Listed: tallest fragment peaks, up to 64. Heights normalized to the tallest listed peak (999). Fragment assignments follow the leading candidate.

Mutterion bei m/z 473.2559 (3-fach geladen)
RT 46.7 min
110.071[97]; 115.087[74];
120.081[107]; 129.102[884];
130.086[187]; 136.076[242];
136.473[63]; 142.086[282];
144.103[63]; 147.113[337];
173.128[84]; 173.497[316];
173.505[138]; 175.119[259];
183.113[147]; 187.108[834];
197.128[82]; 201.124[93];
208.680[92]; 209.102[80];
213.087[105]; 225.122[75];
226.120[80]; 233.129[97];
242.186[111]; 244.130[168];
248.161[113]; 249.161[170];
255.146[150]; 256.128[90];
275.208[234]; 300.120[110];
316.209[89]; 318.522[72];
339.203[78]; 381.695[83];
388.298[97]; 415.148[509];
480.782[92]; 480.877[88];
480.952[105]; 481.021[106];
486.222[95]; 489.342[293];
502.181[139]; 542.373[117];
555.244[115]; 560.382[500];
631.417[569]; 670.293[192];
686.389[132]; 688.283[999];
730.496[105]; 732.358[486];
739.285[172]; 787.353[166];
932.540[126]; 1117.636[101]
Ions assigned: y1 +K 147.11; y2 +K 275.21; y3 +L 388.30; y4 +T 489.34; y5 +A 560.38; y6 +A 631.42; y6 2+ 316.21; y7 +V 730.50; y9 +SD 932.54; b4 486.22; b6 +SD 688.28; b7 +V 787.35; y1-H2O 129.10; y1-NH3 130.09; y5-H2O 542.37; b2-H2O 256.13; b5-H2O 555.24; internal AAT-H2O 226.12; internal AAT 244.13; internal SPD 300.12; internal PDSD 415.15
Peptide call: K[+58.0055]SPDSDVAATLKK
Confidence in the match: 0.75
Measured neutral mass: 1416.746 Da

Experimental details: The sample was prepared from Homo sapiens. The proteins had been digested by trypsin. Mass spectrometer: Orbitrap Fusion.